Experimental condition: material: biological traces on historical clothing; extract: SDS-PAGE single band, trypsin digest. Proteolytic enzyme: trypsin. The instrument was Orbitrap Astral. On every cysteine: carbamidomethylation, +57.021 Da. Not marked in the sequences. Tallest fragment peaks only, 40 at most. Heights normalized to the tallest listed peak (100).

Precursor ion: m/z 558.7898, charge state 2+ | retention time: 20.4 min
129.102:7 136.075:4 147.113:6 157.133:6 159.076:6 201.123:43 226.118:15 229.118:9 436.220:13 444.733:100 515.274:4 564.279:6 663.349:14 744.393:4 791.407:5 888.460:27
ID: DIPQVCGSLK, 0.99
Chemical formula: C47H81N13O16S | Share of listed intensity explained: 91% | Backbone bonds with an ion: 5 of 9 | Measured neutral mass: 1115.565 Da | Order not shown by the fragments: D1-I2, C6-L9
Peak identities:
mz,ion
147.11,y1
564.28,y5
663.35,y6
791.41,y7
888.46,y8
444.73,y8++
229.12,b2
129.10,y1-H2O
436.22,b4-H2O
201.12,a2
226.12,int. PQ